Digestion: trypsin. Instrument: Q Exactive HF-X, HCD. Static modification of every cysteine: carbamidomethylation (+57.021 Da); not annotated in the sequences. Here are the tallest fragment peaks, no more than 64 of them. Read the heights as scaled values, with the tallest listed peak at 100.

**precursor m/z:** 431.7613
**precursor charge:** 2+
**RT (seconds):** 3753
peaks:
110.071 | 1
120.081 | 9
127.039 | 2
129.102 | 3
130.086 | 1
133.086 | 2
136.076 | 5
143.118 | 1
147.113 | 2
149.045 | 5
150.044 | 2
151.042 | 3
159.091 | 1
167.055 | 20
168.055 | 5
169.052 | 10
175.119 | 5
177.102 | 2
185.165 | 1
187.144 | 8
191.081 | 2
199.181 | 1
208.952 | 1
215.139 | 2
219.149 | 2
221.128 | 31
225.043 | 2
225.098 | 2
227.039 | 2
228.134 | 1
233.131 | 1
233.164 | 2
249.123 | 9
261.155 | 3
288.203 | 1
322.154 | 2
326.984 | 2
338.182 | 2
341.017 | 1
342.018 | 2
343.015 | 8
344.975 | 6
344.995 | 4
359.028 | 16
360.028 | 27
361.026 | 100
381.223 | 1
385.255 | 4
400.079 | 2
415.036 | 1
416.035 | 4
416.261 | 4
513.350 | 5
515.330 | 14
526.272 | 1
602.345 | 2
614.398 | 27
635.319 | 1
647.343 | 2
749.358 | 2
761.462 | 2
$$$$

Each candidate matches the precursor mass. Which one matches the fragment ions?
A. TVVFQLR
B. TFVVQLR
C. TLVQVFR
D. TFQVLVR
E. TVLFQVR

Option: B; peptide: TFVVQLR.

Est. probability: 0.99
Peaks accounted for: 175.119 is y1; 288.203 is y2; 416.261 is y3; 515.330 is y4; 614.398 is y5; 761.462 is y6; 249.123 is b2; 221.128 is a2; 120.081 is immonium F